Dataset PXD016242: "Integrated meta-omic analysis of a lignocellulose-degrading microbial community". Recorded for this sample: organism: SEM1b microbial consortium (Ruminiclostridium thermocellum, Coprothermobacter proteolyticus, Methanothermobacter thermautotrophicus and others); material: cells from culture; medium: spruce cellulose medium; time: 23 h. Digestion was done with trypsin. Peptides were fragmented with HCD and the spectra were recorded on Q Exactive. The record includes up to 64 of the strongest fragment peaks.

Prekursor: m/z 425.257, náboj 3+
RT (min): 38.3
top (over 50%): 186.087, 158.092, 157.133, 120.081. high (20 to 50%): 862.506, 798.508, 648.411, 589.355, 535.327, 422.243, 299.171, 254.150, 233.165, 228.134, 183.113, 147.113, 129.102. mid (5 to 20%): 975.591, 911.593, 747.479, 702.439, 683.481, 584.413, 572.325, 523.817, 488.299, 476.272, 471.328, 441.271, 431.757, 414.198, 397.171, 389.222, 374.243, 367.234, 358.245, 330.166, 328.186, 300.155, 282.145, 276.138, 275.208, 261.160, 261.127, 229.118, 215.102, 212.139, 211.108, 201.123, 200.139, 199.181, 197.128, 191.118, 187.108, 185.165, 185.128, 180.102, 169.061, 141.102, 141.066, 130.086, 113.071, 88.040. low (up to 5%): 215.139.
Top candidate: INAIDVLLM[+15.9949]KK
Confidence: 0.99
Backbone bonds with an ion: 9 of 10; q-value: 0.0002; Protein: Dockerin type 1 (Cthe_0258, A3DC18); Location: 46-56; Protein's organism: Acetivibrio thermocellus; Neutral mass: 1272.749 Da
Matched peaks: 88.040 [immonium D]; 129.102 [y1-H2O]; 130.086 [y1-NH3]; 147.113 [y1]; 200.139 [a2]; 211.108 [b2-NH3]; 228.134 [b2]; 275.208 [y2]; 282.145 [b3-NH3]; 299.171 [b3]; 300.155 [AID internal]; 328.186 [IDV internal]; 358.245 [y3-CH4SO]; 374.243 [y6 2+]; 389.222 [LM[+15.9949]K internal]; 414.198 [NAID internal]; 422.243 [y3]; 431.757 [y7 2+]; 441.271 [IDVL internal]; 471.328 [y4-CH4SO]; 488.299 [y8 2+]; 523.817 [y9 2+]; 535.327 [y4]; 572.325 [y10-NH3 2+]; 584.413 [y5-CH4SO]; 648.411 [y5]; 683.481 [y6-CH4SO]; 747.479 [y6]; 798.508 [y7-CH4SO]; 862.506 [y7]; 911.593 [y8-CH4SO]; 975.591 [y8]